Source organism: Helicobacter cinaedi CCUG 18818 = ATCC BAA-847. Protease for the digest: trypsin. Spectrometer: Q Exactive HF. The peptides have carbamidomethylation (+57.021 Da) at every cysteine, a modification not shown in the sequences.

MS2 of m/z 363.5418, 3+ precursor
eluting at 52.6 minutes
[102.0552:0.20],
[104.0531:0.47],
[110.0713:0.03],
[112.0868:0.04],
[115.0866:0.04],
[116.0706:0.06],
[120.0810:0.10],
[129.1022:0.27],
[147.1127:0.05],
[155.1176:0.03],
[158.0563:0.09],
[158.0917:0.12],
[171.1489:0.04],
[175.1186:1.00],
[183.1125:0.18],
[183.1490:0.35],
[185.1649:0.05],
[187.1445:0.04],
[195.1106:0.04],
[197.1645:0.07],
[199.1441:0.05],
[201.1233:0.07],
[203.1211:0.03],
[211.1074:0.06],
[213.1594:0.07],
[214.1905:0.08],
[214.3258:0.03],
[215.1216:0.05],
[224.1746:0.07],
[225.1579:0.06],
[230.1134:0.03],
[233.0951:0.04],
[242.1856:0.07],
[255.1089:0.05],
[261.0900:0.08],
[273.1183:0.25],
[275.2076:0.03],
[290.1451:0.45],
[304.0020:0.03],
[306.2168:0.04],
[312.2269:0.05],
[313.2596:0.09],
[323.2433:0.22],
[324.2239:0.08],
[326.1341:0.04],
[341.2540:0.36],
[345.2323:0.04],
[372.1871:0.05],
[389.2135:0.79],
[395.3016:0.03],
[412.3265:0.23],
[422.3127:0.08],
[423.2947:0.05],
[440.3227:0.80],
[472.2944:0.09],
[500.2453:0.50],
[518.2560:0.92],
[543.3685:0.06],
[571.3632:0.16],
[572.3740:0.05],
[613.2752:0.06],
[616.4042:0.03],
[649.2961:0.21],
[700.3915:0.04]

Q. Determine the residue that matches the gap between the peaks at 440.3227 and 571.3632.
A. Gap of 131.0405 observed, consistent with residue mass 131.0405 for methionine (M).

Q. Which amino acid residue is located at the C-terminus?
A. R (arginine).

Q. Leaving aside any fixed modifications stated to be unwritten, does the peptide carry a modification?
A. Negative.

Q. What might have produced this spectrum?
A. KLVVMEVDR [very high]

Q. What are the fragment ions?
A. Imm-E 102.0552, Imm-M 104.0531, Imm-R-NH3 112.0868, y1-NH3 158.0917, internal VV-CO 171.1489, y1 175.1186, internal LV-CO 185.1649, y3++ 195.1106, internal VV 199.1441, internal LV 213.1594, a2 214.1905, b2-H2O 224.1746, b2-NH3 225.1579, internal ME-CO 233.0951, b2 242.1856, internal ME 261.0900, y2-NH3 273.1183, y2 290.1451, internal LVV 312.2269, a3 313.2596, b3-H2O 323.2433, b3-NH3 324.2239, b3 341.2540, y3-NH3 372.1871, y3 389.2135, a4 412.3265, b4-H2O 422.3127, b4-NH3 423.2947, b4 440.3227, y4-H2O 500.2453, y4 518.2560, a5 543.3685, b5 571.3632, y5 649.2961

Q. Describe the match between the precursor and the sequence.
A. Against the calculated m/z of 363.5426, the error is -2.2 ppm.